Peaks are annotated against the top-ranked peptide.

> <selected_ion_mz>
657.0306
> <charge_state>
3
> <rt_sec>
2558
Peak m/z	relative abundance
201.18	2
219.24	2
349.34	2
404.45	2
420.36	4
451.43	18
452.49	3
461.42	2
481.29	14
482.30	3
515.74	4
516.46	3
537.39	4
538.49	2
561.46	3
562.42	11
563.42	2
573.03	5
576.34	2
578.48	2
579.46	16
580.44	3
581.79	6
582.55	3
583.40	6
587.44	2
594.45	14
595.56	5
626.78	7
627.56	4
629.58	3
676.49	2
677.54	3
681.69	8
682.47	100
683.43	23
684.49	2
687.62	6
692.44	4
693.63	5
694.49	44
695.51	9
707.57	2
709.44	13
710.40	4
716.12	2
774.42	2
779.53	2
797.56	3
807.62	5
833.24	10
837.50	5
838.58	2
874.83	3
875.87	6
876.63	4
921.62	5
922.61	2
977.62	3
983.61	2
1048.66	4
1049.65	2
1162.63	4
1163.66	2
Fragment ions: y1 at 451.43 | y2 at 579.46 | y3 at 694.49 | y4 at 807.62 | y5 at 921.62 | y5(2+) at 461.42 | b1 at 420.36 | b2 at 583.40 | b3 at 682.47 | b4 at 779.53 | b6 at 977.62 | b7 at 1048.66 | b8 at 1162.63 | y2-H2O at 561.46 | y2-NH3 at 562.42 | y3-H2O at 676.49 | y1 iso1 at 452.49 | y2-NH3 iso1 at 563.42 | y2 iso1 at 580.44 | b3 iso1 at 683.43 | y3 iso1 at 695.51 | y5 iso1 at 922.61 | b7 iso1 at 1049.65 | b8 iso1 at 1163.66
Possible peptides:
* (itraq8)-DYVPPTANLDQK(itraq8), 0.99
Molecular formula: C74[13C]14H141N21[15N]2O27; Error: -4.0 ppm; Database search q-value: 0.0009; Source protein: Staphylococcal nuclease domain-containing protein 1 (Snd1, Q66X93); Residues: 327-338

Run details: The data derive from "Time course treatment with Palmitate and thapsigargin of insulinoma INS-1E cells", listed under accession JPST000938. Sample origin: Rattus rattus. Recorded for this sample: material: INS-1E insulinoma cells; strain: INS-1E. The digestion used trypsin. Spectra were acquired by CID fragmentation; the instrument was LTQ Orbitrap Velos. Expect fragment mass errors of up to 0.5 m/z.